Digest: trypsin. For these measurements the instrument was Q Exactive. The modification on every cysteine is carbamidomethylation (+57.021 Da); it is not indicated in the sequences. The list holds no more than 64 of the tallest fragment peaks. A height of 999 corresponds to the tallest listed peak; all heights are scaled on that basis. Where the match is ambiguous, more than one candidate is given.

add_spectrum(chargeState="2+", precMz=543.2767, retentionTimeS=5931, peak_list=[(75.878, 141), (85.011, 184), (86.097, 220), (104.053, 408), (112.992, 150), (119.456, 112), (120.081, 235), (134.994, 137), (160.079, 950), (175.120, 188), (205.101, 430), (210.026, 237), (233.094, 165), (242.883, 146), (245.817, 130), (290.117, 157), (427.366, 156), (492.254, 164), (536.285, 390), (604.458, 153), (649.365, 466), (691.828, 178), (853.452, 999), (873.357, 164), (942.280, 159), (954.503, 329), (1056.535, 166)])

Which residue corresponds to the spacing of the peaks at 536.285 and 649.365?
That is a gap of 113.080, so it matches leucine or isoleucine (L/I) (residue mass 113.084).

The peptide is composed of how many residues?
Its length is 9 residues.

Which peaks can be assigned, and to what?
- 175.120: y1+
- 536.285: y4+
- 649.365: y5+
- 853.452: y7+
- 954.503: y8+
- 233.094: b2+
- 290.117: b3+
- 205.101: a2+
- 86.097: immonium L/I
- 104.053: immonium M
- 120.081: immonium F

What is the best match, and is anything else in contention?
MTGFLTPYR
How sure: 0.99

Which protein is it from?
Uncharacterized protein (LtaPh_3535400, A0A640KU25, Leishmania tarentolae), residues 28 to 36 (shared; other genes: 4).

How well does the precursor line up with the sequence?
m/z calculated: 543.2761. Resulting error: +1.2 ppm.